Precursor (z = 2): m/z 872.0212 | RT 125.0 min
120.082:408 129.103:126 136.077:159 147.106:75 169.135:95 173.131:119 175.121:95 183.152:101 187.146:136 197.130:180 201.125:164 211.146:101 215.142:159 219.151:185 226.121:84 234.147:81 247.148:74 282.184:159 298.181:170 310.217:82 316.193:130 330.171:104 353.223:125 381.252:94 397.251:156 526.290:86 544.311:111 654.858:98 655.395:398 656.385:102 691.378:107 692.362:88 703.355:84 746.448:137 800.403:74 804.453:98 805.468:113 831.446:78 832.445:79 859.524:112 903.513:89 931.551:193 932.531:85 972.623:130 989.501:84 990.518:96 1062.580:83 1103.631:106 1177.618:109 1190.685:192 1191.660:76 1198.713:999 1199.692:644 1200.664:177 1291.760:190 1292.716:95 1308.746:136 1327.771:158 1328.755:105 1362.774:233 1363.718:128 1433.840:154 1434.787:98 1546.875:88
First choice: VPLAATSMLITQGLISK - 99%
Calculated monoisotopic mass: 1742.0012 Da | Precursor mass error: +15.3 ppm | Intensity explained: 21% | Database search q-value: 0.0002 | Precursor neutral mass: 1742.028 Da | Termini: one end was not made by the enzyme
Marked peaks:
1362.774	y13
1190.685	y11
1291.760	y12
197.130	b2
1433.840	y14
746.448	y7
972.623	y9
129.103	y1-H2O
859.524	y8
1103.631	y10
169.135	a2
381.252	b4
1546.875	y15
310.217	b3
234.147	y2

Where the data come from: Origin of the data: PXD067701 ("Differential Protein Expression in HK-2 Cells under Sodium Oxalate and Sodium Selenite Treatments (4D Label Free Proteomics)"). Organism(s): Homo sapiens. Recorded for this sample: strain: HK-2; material: cells. Protease used: trypsin. The measurements used Q Exactive as the mass spectrometer and HCD for fragmentation.